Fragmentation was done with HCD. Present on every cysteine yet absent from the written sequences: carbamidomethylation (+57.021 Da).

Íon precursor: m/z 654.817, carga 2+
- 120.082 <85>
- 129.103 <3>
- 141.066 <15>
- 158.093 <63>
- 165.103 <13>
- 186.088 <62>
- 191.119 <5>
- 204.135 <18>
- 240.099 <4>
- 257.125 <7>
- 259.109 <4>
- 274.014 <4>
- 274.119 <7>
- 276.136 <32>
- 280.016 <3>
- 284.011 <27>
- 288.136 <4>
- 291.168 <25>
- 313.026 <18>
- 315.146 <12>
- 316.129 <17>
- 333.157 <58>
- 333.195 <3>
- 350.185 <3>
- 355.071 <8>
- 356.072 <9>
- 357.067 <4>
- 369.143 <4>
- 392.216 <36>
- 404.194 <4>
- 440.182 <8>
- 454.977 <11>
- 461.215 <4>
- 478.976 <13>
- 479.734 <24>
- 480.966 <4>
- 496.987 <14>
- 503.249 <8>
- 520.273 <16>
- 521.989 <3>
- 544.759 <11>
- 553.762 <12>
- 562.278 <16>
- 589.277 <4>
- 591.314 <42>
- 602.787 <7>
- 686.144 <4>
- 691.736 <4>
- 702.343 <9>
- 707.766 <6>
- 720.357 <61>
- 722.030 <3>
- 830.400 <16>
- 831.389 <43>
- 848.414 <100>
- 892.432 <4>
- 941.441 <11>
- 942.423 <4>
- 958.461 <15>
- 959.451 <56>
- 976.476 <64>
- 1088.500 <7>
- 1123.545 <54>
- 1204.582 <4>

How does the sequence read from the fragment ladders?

The precursor, m/z 654.817 with charge state 2+, has neutral mass 1307.619 Da.

y fragments, read from the C-terminus, starting with one water and one proton (19.018):
y2 204.135: +185.117 = maybe G + K; order not shown
y3 291.168: +87.033 = S
y4 392.216: +101.048 = T
y5 520.273: +128.057 = Q
y6 591.314: +71.041 = A
y7 720.357: +129.043 = E
y8 848.414: +128.057 = Q
y9 976.476: +128.062 = Q
y10 1123.545: +147.069 = F
Remainder from the last y ion to MH+: 185.08 = maybe A + N, or G + Q; order not shown

With a proton (1.007) as the starting point, the b ladder from the N-terminus reads:
b2 186.088: +185.081 = maybe A + N, or G + Q; order not shown
b3 333.157: +147.069 = F
b4 461.215: +128.058 = Q
b5 589.277: +128.062 = Q

So far the sequence reads <gap 185.081>FQQEAQTS<gap 185.117>, with masses in place of the unread parts.

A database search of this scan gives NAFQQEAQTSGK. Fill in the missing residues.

NA accounts for the 185.081 gap (calc. 185.080).
GK accounts for the 185.117 gap (calc. 185.116).
Peptide mass: 1307.611 Da (calculated).

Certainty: very strong
Fragment annotation: [(120.08, "Imm-F"), (129.10, "y1-H2O"), (158.09, "a2"), (186.09, "b2"), (204.14, "y2"), (257.13, "internal-QQ"), (276.14, "internal-FQ"), (291.17, "y3"), (315.15, "b3-H2O"), (316.13, "b3-NH3"), (333.16, "b3"), (392.22, "y4"), (404.19, "internal-FQQ"), (461.22, "b4"), (479.73, "y9-H2O++"), (503.25, "y5-NH3"), (520.27, "y5"), (553.76, "y10-NH3++"), (562.28, "y10++"), (589.28, "b5"), (591.31, "y6"), (702.34, "y7-H2O"), (720.36, "y7"), (830.40, "y8-H2O"), (831.39, "y8-NH3"), (848.41, "y8"), (958.46, "y9-H2O"), (959.45, "y9-NH3"), (976.48, "y9"), (1123.55, "y10")]